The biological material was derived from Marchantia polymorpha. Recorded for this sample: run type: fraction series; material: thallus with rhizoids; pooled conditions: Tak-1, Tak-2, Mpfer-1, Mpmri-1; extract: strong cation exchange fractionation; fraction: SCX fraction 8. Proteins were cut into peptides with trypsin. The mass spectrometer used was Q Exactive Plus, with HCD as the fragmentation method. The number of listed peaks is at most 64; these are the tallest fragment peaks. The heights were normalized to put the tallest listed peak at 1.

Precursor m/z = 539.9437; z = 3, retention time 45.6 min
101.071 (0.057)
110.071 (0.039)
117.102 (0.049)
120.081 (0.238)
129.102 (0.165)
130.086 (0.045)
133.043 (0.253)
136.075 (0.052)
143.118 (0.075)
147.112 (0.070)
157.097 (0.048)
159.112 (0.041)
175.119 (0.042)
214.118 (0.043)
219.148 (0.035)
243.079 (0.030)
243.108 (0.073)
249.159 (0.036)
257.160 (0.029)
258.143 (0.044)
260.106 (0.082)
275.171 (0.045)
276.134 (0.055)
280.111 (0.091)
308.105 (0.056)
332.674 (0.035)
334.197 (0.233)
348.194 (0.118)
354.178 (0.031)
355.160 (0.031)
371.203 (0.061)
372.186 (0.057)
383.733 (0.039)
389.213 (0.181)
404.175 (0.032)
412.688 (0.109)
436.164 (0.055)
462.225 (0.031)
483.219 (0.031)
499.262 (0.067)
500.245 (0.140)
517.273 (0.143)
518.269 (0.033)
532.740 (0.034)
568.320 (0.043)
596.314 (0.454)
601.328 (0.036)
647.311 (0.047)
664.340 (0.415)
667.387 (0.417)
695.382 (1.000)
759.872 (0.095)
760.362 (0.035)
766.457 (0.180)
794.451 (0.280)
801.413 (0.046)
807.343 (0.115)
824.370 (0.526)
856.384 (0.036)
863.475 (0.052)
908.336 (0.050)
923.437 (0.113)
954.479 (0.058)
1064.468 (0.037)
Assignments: 147.112 = y1 +K, 275.171 = y2 +Q, 389.213 = y3 +N, 517.273 = y4 +Q, 664.340 = y5 +F, 332.674 = y5^2, 824.370 = y6 +C[+57.0215], 412.688 = y6^2, 923.437 = y7 +V, 462.225 = y7^2, 759.872 = y13^2, 371.203 = b3 +VDR, 596.314 = b6 +PAG, 695.382 = b7 +V, 348.194 = b7^2, 794.451 = b8 +V, 954.479 = b9 +C[+57.0215], 129.102 = y1-H2O, 130.086 = y1-NH3, 257.160 = y2-H2O, 258.143 = y2-NH3, 372.186 = y3-NH3, 499.262 = y4-H2O, 500.245 = y4-NH3, 647.311 = y5-NH3, 807.343 = y6-NH3, 404.175 = y6-NH3^2, 354.178 = b3-NH3, 568.320 = a6, 667.387 = a7, 766.457 = a8, 157.097 = int GV, 243.108 = int QN, 260.106 = int VC[+57.0215], 276.134 = int FQ, 280.111 = int C[+57.0215]F-CO, 308.105 = int C[+57.0215]F, 436.164 = int C[+57.0215]FQ, 101.071 = Imm-Q, 120.081 = Imm-F, 133.043 = Imm-C(cam)
Suggested sequence: VDRPAGVVC[+57.0215]FQNQK, probability 0.99
Elemental formula: C69H112N22O21S
Error: -0.0 ppm
Matched intensity: 84%
Cleavages seen: 10 of 13
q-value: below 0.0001
Observed mass: 1616.809 Da
Residues whose order the peaks leave open: D2-R3, P4-G6